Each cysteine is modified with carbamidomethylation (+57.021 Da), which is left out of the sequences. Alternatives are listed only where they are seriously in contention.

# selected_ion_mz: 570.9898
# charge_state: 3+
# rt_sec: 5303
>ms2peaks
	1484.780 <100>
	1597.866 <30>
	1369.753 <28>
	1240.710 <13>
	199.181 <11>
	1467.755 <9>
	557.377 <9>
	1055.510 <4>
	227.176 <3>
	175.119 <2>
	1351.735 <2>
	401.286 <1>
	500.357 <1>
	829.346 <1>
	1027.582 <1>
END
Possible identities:
* LLDEGRAGENVGVLLR [high, 99%]
Mods: none
Precursor mass error: +3.0 ppm
Explained intensity: 99%
Cleavages seen: 10 of 15
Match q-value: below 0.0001
Stretches of unproven order: G5-R6, A7-N10
Peaks accounted for:
- 175.119: y1
- 199.181: a2
- 227.176: b2
- 401.286: y3
- 500.357: y4
- 557.377: y5
- 1027.582: y10
- 1055.510: b10
- 1240.710: y12
- 1351.735: y13-H2O
- 1369.753: y13
- 1467.755: y14-NH3
- 1484.780: y14
- 1597.866: y15

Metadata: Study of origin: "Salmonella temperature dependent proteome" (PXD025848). Source species: Salmonella enterica subsp. enterica serovar Typhimurium str. 14028S. Late-log cells lysed in 9.3 M urea; DTT reduction, iodoacetamide alkylation, LysC/trypsin digestion; nano-LC on PepMap C18 (50 cm, 180 min gradient) with Q Exactive Plus, data-dependent MS/MS, label-free quantification. Sample conditions: strain: 14028s (NCTC 12023); genotype: wild type; material: whole cell lysate; treatment: growth temperature 20 °C; medium: LB medium. The digest was prepared with trypsin.